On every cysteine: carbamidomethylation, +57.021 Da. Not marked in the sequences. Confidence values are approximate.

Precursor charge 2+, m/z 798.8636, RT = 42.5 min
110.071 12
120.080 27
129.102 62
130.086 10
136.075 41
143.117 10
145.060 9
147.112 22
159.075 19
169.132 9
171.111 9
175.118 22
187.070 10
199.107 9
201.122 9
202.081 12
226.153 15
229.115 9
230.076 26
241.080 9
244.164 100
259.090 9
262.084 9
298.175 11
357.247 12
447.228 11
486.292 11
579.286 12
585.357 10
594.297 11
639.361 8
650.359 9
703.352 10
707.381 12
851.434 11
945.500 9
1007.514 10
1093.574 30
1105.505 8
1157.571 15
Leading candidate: NDDGSYNM(ox)VVEIPK (0.99)
Mods: oxidation on M8
Theoretical neutral mass: 1595.7137 Da
Cleavages seen: 7 of 13
Species: Phaeodactylum tricornutum
Order not fixed by the main ion series: N1-D2, D3-Y6, N7-V9
Annotated peaks:
244.164 → y2
129.102 → y1-H2O
136.075 → imm Y
230.076 → b2
147.112 → y1
226.153 → y2-H2O
202.081 → a2
357.247 → y3
486.292 → y4
585.357 → y5
130.086 → y1-NH3
945.500 → y8

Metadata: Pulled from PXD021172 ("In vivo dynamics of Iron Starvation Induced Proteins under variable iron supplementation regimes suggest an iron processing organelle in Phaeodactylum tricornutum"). Sample species: Phaeodactylum tricornutum. Sample conditions: material: cells. Digestion of the proteins employed trypsin. Data acquired on Q Exactive Plus.